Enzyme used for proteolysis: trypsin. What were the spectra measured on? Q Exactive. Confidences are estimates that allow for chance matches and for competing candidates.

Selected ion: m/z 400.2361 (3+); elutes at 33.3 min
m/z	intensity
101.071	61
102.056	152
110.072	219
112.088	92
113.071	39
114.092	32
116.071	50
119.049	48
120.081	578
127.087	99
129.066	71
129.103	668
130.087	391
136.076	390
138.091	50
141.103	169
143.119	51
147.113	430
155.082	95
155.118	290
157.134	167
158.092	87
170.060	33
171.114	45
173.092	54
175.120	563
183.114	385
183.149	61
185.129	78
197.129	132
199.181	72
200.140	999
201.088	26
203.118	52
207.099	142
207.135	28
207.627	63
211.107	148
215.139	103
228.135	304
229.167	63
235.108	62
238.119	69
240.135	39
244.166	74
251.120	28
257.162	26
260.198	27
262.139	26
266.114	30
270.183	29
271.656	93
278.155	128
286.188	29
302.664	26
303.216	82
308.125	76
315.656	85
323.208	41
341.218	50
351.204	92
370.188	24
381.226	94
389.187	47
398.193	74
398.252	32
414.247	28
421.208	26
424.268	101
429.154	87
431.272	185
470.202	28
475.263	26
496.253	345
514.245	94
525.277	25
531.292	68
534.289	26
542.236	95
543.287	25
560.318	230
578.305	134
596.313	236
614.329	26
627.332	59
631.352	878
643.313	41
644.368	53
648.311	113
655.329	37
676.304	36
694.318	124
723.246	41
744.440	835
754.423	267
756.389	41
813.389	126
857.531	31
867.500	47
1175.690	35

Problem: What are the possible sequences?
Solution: NLNILAEQKR
Chance of being right: 0.99

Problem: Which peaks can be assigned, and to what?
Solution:
y1	175.120
y2	303.216
y3	431.272
y4	560.318
y5	631.352
y6	744.440
y7	857.531
b2	228.135
y1-NH3	158.092
y2-NH3	286.188
y3-NH3	414.247
y3-NH3^2+	207.627
y4-NH3	543.287
y4-H2O^2+	271.656
y5-NH3	614.329
b2-NH3	211.107
a2	200.140
internal LNI	341.218
imm. Q	101.071
imm. E	102.056
imm. R-NH3	112.088

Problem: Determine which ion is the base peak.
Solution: m/z 200.140 is due to a2, that is, the first 2 residues (NL), charge 1+, minus CO.

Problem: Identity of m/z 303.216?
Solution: The peak at m/z 303.216 is assigned to y2, which represents the last 2 residues (KR), charge 1+.

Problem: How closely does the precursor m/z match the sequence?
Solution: The calculated m/z is 400.2349, so the error is +2.9 ppm.

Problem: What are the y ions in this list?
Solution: y1, y2, y3, y4, y5, y6 and y7.